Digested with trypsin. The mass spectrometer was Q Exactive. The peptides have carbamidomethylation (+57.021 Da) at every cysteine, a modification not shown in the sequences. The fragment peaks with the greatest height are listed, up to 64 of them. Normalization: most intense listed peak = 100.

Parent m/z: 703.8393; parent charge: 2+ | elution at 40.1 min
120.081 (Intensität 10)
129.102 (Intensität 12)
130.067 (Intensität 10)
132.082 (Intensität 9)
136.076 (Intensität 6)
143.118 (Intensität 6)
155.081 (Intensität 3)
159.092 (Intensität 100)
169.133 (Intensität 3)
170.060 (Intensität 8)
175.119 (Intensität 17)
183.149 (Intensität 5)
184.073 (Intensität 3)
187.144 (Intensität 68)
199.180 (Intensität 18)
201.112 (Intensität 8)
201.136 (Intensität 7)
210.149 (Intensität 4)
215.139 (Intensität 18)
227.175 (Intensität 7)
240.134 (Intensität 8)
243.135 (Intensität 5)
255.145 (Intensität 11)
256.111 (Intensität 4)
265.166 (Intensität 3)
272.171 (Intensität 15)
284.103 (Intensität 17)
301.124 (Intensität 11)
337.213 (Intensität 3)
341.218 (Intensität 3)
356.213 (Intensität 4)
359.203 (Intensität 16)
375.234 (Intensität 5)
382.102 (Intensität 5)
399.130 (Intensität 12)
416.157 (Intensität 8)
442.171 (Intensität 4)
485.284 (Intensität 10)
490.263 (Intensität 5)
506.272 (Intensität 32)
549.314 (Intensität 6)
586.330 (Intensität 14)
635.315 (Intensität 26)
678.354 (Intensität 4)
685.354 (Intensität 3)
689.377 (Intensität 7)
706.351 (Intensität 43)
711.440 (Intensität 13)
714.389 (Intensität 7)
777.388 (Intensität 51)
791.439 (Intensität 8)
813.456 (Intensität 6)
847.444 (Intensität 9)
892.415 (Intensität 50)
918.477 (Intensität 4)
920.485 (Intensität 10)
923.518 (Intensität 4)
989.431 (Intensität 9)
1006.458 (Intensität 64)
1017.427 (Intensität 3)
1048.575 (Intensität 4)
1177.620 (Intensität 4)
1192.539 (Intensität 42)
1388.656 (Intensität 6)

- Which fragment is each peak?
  [(175.12, "y1"), (272.17, "y2"), (359.20, "y3"), (506.27, "y4"), (635.32, "y5"), (706.35, "y6"), (777.39, "y7"), (892.42, "y8"), (1006.46, "y9"), (1192.54, "y10"), (215.14, "b2"), (255.15, "y2-NH3"), (989.43, "y9-NH3"), (187.14, "a2"), (416.16, "int WND"), (120.08, "imm(F)"), (159.09, "imm(W)")]

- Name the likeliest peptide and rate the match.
  TLWNDAAEFSPR 99%

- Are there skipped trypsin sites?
  No site was missed.

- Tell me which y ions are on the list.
  y1, y2, y3, y4, y5, y6, y7, y8, y9 and y10.

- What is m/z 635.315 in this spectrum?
  The signal at m/z 635.315 is annotated y5: the last 5 residues (EFSPR), charge 1+.